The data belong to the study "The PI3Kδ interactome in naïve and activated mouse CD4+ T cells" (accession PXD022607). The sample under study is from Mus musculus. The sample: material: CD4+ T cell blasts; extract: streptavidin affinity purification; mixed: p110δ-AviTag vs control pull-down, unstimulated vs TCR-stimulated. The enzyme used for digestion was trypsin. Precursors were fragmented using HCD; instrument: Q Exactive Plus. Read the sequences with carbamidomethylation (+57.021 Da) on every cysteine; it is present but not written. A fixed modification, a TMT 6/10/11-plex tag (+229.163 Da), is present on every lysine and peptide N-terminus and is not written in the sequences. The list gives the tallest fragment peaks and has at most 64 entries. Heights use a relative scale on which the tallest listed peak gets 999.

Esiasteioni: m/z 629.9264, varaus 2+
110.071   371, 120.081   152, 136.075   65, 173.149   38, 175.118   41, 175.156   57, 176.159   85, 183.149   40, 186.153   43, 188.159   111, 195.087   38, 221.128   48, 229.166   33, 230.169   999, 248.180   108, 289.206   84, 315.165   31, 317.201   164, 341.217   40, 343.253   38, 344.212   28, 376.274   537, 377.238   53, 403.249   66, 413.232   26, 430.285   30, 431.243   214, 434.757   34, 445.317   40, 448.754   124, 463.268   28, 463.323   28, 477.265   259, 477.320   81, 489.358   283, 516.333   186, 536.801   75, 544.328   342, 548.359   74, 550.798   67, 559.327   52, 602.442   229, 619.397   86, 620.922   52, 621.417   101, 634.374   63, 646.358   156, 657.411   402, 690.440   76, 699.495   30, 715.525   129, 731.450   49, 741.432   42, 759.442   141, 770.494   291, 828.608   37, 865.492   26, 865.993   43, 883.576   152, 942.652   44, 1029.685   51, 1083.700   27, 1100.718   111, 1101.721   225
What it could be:
1. SNILILK - fairly high
2. SNLLLLK - very low
Modifications: only the fixed ones
Molecular formula: C53[13C]8H109N11[15N]2O14
Theoretical neutral mass: 1257.8426 Da
Precursor mass error: -3.5 ppm
Explained intensity: 56%
Backbone bonds with an ion: 6 of 6
Measured neutral mass: 1257.838 Da
Order not shown by the fragments: none
Annotation (first sequence): 230.169: cleaved tag | 376.274: y1 | 657.411: b4 | 544.328: b3 | 770.494: b5 | 489.358: y2 | 602.442: y3 | 431.243: b2 | 516.333: a3 | 317.201: b1 | 883.576: b6 | 715.525: y4 | 621.417: precursor-NH3++ | 289.206: a1 | 403.249: a2 | 620.922: precursor-H2O++ | 942.652: y6 | 341.217: int(NIL) | 828.608: y5 | 413.232: b2-H2O